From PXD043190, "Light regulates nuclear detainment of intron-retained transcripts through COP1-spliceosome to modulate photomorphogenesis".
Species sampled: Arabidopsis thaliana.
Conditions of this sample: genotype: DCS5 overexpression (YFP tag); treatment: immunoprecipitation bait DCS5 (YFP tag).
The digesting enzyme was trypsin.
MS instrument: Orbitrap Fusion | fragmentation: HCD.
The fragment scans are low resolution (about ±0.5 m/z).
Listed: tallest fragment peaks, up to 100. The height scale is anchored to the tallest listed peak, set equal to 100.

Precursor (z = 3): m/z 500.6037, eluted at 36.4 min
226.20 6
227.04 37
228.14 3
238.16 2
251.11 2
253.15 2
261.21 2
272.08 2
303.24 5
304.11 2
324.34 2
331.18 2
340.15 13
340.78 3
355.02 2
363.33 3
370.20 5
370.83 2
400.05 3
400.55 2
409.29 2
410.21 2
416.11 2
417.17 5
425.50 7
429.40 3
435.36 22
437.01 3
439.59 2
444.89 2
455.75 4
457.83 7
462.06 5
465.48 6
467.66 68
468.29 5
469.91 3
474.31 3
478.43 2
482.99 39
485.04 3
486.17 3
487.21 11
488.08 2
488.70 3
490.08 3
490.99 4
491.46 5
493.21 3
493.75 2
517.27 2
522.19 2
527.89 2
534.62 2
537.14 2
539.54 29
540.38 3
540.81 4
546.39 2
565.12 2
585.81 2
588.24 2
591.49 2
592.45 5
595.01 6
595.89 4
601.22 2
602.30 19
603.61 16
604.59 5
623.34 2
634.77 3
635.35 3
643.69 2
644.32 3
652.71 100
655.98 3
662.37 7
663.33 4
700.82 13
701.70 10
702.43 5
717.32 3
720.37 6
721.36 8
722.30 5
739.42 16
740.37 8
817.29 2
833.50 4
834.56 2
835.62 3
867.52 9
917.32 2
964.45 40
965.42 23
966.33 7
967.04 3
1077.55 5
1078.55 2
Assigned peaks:
y2 +QR	303.24
y4 +AI	487.21
y5 +D	602.30
y6 +H	739.42
y6²⁺	370.20
y7 +Q	867.52
y8 +P	964.45
y8²⁺	482.99
y9 +L	1077.55
y9²⁺	539.54
y10²⁺ +E	603.61
y11²⁺ +P	652.71
y11³⁺	435.36
y12²⁺ +P	700.82
y12³⁺	467.66
y6-H2O	721.36
y4 isotope	488.08
y6-H2O isotope	722.30
y6 isotope	740.37
y8 isotope	965.42
y9 isotope	1078.55
Putative peptide: VPPELPQHDAIQR
Confidence: confident, 99%
Lower-ranked matches: -
Mods: none; Elemental formula: C66H106N20O20; Error: +0.0 ppm; Share of listed intensity explained: 60%; Cleavages seen: 10 of 12; Precursor neutral mass: 1498.789 Da